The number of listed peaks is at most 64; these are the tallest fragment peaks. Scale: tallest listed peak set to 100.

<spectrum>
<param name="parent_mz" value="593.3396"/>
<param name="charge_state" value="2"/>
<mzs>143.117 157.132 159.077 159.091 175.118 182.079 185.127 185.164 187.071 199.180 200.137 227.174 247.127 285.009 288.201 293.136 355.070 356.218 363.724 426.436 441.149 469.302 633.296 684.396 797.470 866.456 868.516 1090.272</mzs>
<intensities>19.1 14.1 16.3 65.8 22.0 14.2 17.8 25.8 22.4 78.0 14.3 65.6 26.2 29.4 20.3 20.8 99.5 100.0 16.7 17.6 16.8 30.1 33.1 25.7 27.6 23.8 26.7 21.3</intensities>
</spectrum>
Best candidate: LIEIISGAAALD (very strong, 99%)
Modified residues: none
Taxon: Homo sapiens
Measured neutral mass: 1184.665 Da
Stretches of unproven order: I5-A8, L11-D12
Fragment annotation: y2 at 247.127, b2 at 227.174, b3 at 356.218, b4 at 469.302, b8 at 797.470, b9 at 868.516, a2 at 199.180

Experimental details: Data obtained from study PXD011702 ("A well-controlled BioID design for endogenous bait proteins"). Source organism: Homo sapiens. Experimental condition: strain: HCT116; material: cells; treatment: doxorubicin and biotin; dose: doxorubicin 1 µM; biotin 50 µM; time: 24 h; medium: McCoy's 5A with dialyzed FBS; extract: streptavidin enrichment of biotinylated proteins. Cleaved with trypsin. Measurements were performed with Q Exactive as the instrument. The software merged each recognised isotope cluster into one peak at charge 1.